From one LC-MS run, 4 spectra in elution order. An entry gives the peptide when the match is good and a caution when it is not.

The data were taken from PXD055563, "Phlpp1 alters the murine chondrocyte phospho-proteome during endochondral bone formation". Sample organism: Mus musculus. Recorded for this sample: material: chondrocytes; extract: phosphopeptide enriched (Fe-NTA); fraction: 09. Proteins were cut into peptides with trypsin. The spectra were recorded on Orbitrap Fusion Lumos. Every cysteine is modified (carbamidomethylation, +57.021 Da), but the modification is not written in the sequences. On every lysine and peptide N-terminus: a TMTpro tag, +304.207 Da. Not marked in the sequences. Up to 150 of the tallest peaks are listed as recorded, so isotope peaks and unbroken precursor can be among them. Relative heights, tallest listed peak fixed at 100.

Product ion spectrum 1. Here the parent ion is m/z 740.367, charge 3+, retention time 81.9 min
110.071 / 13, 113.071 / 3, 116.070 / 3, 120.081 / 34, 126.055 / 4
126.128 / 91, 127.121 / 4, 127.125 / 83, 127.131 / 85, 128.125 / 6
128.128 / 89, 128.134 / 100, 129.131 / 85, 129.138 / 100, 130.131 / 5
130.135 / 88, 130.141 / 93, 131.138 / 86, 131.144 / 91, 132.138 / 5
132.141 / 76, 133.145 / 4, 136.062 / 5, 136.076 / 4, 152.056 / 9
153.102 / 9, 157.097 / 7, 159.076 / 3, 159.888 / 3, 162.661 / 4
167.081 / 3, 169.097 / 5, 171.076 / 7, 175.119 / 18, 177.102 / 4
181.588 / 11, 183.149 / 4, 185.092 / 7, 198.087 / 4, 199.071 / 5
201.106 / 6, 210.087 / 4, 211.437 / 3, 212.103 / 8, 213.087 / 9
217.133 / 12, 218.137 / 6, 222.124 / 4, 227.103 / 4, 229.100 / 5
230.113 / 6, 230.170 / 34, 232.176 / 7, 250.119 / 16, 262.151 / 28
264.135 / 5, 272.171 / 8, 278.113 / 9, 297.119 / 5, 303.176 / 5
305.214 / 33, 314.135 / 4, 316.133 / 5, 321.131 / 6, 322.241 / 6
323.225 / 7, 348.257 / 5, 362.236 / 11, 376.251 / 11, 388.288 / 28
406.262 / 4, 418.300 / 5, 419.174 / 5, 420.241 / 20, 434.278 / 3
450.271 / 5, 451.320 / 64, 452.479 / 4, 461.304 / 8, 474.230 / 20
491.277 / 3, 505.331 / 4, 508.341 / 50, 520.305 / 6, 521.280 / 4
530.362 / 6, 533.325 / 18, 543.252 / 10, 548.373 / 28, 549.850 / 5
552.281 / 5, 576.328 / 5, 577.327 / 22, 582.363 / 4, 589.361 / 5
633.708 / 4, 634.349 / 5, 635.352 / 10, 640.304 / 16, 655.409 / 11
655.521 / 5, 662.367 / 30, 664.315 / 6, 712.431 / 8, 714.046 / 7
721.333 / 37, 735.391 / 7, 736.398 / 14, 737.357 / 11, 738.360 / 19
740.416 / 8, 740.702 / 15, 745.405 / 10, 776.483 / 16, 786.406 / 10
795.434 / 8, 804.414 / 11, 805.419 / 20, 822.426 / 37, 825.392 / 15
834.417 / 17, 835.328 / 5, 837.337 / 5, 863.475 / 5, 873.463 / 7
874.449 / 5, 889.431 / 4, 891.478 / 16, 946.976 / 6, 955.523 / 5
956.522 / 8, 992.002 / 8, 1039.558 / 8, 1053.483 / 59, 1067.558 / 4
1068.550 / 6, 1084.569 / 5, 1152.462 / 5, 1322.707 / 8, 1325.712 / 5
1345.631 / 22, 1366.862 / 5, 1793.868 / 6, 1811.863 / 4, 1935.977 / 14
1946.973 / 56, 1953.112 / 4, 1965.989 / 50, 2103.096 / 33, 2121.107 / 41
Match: unknown

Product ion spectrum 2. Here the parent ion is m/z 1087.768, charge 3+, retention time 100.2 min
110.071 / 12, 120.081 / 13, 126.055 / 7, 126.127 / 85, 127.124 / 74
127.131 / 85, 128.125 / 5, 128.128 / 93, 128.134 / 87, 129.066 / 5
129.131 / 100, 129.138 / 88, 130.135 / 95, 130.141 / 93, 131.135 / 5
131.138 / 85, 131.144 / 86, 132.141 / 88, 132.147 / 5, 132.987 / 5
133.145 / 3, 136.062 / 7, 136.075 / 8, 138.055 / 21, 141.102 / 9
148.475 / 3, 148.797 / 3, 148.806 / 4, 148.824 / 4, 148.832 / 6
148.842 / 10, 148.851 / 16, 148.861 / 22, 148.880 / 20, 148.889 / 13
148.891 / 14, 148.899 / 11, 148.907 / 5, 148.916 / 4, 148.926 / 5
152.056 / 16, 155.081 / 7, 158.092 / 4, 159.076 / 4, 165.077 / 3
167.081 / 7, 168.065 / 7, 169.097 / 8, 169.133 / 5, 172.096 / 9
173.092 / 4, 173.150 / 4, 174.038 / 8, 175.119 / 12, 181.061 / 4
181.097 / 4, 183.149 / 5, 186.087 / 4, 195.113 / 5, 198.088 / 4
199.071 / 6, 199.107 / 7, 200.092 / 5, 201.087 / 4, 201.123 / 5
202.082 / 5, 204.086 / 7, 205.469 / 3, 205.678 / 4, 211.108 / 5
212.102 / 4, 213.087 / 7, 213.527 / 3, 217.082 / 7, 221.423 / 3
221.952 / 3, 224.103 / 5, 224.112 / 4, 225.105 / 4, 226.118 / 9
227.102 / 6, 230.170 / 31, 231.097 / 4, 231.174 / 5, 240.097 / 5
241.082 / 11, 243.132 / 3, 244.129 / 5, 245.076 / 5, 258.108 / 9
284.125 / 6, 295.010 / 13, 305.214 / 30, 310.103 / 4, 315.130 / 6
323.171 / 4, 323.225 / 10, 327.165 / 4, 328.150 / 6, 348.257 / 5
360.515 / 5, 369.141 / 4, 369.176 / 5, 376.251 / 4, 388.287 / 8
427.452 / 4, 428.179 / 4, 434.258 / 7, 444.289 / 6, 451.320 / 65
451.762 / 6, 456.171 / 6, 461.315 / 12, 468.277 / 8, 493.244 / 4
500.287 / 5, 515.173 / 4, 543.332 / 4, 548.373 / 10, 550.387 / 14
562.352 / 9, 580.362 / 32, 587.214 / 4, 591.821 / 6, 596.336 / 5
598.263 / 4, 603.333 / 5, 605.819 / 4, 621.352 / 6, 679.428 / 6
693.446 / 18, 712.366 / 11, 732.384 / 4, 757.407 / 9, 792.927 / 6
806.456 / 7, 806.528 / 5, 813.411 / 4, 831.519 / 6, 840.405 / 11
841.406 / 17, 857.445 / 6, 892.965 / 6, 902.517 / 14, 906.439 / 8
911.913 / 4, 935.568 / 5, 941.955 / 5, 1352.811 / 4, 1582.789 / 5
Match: no reliable match

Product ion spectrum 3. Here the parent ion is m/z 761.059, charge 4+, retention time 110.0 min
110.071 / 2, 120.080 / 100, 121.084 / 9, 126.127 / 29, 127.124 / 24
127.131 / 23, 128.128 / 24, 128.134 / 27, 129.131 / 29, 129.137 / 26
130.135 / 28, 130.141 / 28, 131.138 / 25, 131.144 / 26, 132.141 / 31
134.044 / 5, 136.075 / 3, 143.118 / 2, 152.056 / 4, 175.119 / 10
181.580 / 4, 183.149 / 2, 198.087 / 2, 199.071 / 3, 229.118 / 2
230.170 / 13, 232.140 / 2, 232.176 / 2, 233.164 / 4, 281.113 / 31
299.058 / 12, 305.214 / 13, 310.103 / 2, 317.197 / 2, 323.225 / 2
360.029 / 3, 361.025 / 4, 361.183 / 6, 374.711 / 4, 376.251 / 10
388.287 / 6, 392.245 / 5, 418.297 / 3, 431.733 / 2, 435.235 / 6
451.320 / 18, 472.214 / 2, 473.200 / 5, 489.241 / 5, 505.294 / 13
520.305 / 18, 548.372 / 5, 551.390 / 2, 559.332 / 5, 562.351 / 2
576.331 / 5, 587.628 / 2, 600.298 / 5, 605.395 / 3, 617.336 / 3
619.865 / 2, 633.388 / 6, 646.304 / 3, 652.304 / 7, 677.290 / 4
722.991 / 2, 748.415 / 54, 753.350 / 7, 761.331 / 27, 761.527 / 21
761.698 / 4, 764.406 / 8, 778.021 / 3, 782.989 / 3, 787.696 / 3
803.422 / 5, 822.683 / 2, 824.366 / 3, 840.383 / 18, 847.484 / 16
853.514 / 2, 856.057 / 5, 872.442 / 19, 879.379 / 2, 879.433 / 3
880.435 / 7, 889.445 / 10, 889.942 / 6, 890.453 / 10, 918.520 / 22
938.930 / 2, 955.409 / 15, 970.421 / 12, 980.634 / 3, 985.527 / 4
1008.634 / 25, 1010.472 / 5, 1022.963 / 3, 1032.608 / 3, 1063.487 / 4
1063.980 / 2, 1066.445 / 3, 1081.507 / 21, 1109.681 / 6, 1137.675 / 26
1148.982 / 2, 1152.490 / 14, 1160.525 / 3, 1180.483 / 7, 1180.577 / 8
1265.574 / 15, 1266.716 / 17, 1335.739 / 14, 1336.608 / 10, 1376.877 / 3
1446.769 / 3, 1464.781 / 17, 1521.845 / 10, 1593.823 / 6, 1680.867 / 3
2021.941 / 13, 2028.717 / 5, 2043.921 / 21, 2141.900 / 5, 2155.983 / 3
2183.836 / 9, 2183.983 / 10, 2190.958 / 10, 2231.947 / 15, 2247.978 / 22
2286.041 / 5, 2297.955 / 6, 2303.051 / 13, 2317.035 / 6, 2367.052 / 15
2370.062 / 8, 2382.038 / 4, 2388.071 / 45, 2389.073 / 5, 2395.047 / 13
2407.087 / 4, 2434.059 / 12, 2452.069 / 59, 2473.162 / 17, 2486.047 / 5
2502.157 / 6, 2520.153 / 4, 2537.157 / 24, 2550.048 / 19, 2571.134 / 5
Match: none found

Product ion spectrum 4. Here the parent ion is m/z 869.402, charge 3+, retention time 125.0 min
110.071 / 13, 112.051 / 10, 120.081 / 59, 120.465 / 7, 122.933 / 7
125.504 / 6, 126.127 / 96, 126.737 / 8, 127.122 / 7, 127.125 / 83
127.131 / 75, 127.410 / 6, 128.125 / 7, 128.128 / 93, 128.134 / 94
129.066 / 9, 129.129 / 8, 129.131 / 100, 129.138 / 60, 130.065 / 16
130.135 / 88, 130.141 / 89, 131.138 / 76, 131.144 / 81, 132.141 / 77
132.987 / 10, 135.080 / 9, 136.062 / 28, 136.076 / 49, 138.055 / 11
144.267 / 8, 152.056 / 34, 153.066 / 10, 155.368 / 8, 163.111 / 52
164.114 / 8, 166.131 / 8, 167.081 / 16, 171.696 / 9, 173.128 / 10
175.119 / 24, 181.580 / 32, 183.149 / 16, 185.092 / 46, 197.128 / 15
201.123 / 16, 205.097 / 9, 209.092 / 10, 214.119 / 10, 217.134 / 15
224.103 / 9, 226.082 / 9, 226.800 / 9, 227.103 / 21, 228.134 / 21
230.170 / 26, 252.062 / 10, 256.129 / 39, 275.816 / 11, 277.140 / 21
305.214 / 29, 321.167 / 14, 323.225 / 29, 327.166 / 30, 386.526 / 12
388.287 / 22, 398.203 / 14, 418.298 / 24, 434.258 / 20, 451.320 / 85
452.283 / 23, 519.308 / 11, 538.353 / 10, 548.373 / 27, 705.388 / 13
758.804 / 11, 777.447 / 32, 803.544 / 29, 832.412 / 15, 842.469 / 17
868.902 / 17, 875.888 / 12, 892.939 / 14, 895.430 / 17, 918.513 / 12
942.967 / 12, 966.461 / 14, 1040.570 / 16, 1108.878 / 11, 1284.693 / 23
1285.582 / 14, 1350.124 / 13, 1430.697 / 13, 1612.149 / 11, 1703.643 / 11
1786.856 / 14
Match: unknown